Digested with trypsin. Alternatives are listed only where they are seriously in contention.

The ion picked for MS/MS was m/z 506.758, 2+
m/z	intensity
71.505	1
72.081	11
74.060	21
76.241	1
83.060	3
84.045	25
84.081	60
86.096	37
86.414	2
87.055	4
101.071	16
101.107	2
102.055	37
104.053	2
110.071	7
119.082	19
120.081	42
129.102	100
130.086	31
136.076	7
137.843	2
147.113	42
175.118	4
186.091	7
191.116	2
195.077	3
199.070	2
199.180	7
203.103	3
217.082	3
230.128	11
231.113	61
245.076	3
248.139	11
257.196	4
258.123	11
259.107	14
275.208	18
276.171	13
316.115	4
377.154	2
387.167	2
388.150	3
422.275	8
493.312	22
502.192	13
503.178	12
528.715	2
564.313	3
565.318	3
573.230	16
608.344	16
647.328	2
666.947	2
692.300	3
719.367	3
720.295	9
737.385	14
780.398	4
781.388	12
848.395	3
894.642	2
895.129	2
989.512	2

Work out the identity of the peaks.
147.11  y1+
275.21  y2+
422.28  y3+
493.31  y4+
608.34  y5+
737.39  y6+
129.10  y1-H2O+
130.09  y1-NH3+
257.20  y2-H2O+
719.37  y6-H2O+
258.12  b2-H2O+
259.11  b2-NH3+
387.17  b3-H2O+
388.15  b3-NH3+
502.19  b4-H2O+
503.18  b4-NH3+
573.23  b5-H2O+
720.30  b6-H2O+
848.40  b7-H2O+
101.07  a1+
248.14  a2+
316.12  EDA internal
84.05  E-H2O immonium
84.08  K-NH3 immonium
101.11  K immonium
102.06  E immonium
120.08  F immonium

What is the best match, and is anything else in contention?
QFEDAFKK (confidence 0.99)

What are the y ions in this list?
y1, y2, y3, y4, y5 and y6.

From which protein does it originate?
Universal stress protein HP_0031 (HP_0031, P64649, Helicobacter pylori), residues 69 to 76.